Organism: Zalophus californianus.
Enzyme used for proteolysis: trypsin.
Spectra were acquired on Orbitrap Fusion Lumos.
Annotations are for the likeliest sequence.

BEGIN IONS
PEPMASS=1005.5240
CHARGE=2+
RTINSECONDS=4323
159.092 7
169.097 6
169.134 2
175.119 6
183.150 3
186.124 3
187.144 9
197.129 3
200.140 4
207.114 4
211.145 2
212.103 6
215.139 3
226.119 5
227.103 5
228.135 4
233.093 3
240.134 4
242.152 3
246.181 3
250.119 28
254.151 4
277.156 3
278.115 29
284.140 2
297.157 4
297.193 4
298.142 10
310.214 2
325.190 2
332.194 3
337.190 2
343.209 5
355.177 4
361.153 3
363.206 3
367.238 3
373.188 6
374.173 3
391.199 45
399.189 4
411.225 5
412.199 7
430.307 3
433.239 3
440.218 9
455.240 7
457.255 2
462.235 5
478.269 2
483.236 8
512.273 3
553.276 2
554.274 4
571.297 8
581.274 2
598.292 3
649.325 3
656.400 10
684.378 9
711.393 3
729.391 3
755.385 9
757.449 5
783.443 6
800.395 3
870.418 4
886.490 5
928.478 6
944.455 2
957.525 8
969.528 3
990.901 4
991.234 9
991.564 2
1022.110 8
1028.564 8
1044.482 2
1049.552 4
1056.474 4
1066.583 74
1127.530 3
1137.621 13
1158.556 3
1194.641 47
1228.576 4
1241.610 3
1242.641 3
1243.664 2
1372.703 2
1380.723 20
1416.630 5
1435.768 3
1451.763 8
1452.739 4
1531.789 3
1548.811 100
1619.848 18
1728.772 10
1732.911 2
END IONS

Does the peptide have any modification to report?
The answer is no.

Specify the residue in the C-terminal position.
That is arginine (R).

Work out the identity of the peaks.
m/z 159.092: W immonium
m/z 169.097: internal-AP
m/z 175.119: y1
m/z 200.140: internal-IN-28
m/z 212.103: internal-NP
m/z 226.119: internal-GAP
m/z 228.135: internal-IN
m/z 240.134: internal-APA
m/z 250.119: a2
m/z 277.156: internal-YL
m/z 278.115: b2
m/z 284.140: internal-PW
m/z 343.209: y3
m/z 355.177: internal-PAW
m/z 363.206: a3
m/z 373.188: b3-18
m/z 374.173: b3-17
m/z 391.199: b3
m/z 412.199: internal-PAWG
m/z 457.255: y4
m/z 462.235: b4
m/z 483.236: internal-PAWGA
m/z 554.274: y5-17
m/z 571.297: y5
m/z 684.378: y6
m/z 783.443: y7
m/z 944.455: b9
m/z 969.528: y8
m/z 1049.552: y9-17
m/z 1066.583: y9
m/z 1137.621: y10
m/z 1194.641: y11
m/z 1380.723: y12
m/z 1451.763: y13
m/z 1531.789: y14-17
m/z 1548.811: y14
m/z 1619.848: y15

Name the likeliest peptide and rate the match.
* NYLAPAWGAPWVINNPAR (confident, 99%)
Another precursor seems to contribute: SFQGPVLIGSSQGGVNIEDVAAETPEAIVK (3+), giving y2 246.181, y6 656.400, b7 729.391, y7 757.449, y8 886.490, y9 957.525, y10 1028.564